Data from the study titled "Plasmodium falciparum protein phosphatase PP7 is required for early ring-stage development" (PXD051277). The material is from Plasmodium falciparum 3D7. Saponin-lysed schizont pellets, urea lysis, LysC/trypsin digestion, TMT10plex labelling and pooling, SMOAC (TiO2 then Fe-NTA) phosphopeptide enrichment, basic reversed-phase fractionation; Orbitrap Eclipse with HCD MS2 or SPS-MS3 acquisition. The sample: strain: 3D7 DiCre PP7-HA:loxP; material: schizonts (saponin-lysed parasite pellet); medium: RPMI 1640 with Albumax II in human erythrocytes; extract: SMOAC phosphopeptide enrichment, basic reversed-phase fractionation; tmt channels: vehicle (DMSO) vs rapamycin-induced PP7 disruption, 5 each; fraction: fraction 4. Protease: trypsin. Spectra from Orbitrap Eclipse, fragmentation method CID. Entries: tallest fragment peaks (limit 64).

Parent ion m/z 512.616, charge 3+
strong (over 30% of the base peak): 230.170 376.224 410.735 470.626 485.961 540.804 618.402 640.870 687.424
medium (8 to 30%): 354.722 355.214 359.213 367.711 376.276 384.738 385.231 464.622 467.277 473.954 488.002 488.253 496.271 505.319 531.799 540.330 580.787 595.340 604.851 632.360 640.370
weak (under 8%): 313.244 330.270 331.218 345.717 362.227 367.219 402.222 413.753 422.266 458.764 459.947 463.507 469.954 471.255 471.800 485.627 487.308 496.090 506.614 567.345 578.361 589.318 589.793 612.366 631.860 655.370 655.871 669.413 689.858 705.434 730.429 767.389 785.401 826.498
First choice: (tmt)-EHVRS(ph)LEK(tmt)
Reliability: 99%
Modifications: a TMT 6/10/11-plex tag on the N-terminus, phosphorylation on S5 and a TMT 6/10/11-plex tag on K8
Elemental formula: C58[13C]8H113N16[15N]2O21P
Theoretical neutral mass: 1534.8274 Da
Matched intensity: 46%
Bond coverage: 7 of 7
Protein match: Uncharacterized protein (PF3D7_0609700, C6KSU4)
Location: 547-554
Taxon: Plasmodium falciparum
Observed mass: 1534.826 Da
Annotated peaks:
230.17,tag ion
331.22,a1
359.21,b1
367.22,b4-H2O²⁺
367.71,b4-NH3²⁺
376.22,b4²⁺
376.28,y1
410.74,b5-H3PO4²⁺
422.27,y5-H3PO4²⁺
467.28,b6-H3PO4²⁺
471.26,y5²⁺
471.80,y6-H3PO4²⁺
487.31,y2-H2O
496.27,b2
505.32,y2
506.61,prec-H2O³⁺
531.80,b7-H3PO4²⁺
540.33,y7-H3PO4²⁺
567.35,a3
580.79,b7²⁺
589.32,y7²⁺
595.34,b3
618.40,y3
687.42,y4-H3PO4
767.39,y4-H2O
785.40,y4